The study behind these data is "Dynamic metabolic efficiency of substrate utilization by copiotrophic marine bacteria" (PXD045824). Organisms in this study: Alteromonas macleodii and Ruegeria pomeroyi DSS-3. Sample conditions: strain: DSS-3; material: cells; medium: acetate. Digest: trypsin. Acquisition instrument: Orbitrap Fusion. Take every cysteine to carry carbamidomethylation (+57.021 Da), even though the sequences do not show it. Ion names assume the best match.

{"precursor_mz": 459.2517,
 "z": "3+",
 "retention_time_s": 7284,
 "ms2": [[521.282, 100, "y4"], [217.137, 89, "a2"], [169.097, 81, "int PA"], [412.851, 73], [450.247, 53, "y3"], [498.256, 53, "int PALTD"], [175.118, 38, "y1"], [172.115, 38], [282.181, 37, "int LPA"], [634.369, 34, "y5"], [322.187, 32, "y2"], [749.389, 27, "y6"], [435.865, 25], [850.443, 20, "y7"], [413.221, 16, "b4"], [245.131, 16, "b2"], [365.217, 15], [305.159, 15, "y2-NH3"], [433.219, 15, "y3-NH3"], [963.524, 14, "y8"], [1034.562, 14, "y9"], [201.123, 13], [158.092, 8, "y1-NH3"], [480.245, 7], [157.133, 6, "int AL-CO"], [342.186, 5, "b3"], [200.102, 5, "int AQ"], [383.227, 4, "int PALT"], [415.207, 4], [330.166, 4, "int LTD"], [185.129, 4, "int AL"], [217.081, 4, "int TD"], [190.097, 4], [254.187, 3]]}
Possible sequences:
#1 MLPALTDLAQFR, high
Share of listed intensity explained: 79%
Bonds covered: 10 of 11
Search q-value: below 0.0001
Protein: Nicotinate-nucleotide--dimethylbenzimidazole phosphoribosyltransferase (cobT, Q5LTJ1)
Protein positions: 1-12
Species: Ruegeria pomeroyi
Observed mass: 1374.733 Da
Order not shown by the fragments: M1-L2